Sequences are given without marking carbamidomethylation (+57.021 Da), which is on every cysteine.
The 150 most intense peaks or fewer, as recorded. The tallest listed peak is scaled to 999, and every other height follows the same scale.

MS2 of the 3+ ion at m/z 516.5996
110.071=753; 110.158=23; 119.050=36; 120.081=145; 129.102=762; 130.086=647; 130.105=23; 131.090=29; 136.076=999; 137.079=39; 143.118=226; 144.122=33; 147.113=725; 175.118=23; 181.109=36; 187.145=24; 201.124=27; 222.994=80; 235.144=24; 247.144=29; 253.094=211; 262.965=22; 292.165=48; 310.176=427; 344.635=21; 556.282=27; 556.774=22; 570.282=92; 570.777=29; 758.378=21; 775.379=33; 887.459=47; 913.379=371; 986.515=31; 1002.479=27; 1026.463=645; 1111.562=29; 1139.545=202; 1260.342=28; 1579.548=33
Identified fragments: immonium Y = 136.076, y1-H2O = 129.102, immonium H = 110.071, y1 = 147.113, y1-NH3 = 130.086, b8 = 1026.463, y2 = 310.176, b7 = 913.379, b2 = 253.094, b9 = 1139.545, b9++ = 570.282, y2-H2O = 292.165, immonium Y 13C = 137.079, y1-NH3 13C = 131.090, y1-H2O 13C = 130.105
Leading candidate: HDYRPEDLIVYK
ID confidence: 0.99
Mods: none; Share of listed intensity explained: 85%; Bond coverage: 6 of 11; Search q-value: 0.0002; Neutral mass: 1546.777 Da; Order not shown by the fragments: H1-D2, Y3-D7

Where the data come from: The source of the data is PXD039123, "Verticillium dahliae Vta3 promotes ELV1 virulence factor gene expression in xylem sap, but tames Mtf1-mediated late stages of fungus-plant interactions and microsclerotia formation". Material from Verticillium dahliae JR2 was analysed. Sample conditions: strain: JR2; material: mycelium; medium: potato dextrose medium; time: 5 days growth; extract: GFP-Trap pull-down eluate. Proteins were digested with trypsin. The mass spectrometer was Q Exactive HF. The software merged each recognised isotope cluster into one peak at charge 1.